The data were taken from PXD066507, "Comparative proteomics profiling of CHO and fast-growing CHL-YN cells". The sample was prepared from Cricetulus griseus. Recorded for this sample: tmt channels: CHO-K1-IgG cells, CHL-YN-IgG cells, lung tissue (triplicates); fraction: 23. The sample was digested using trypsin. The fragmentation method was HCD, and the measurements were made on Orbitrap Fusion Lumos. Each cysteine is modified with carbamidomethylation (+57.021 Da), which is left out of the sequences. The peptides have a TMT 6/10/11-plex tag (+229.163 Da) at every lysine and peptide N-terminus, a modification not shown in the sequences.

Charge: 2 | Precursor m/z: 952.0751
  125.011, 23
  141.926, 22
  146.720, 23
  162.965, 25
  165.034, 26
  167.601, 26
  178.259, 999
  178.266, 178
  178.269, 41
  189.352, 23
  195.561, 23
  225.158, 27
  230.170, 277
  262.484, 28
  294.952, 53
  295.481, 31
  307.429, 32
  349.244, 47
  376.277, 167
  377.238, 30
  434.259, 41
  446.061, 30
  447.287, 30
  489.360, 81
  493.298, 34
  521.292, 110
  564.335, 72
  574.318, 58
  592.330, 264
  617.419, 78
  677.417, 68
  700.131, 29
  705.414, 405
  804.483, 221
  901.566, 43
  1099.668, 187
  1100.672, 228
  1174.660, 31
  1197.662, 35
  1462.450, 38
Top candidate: FGSALVPTGNLQLK 99%
Modifications: only the fixed ones
Theoretical neutral mass: 1902.1344 Da
Precursor mass error: +0.6 ppm
Matched intensity: 58%
Bonds covered: 10 of 13
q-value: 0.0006
Precursor neutral mass: 1902.136 Da
Peak annotations: 705.414: b5; 230.170: intact tag; 592.330: b4; 1100.672: y8 13C; 804.483: b6; 1099.668: y8; 376.277: y1; 521.292: b3; 489.360: y2; 617.419: y3; 564.335: a4; 677.417: a5; 574.318: b4-H2O; 349.244: a1; 901.566: y6; 434.259: b2; 493.298: a3; 377.238: b1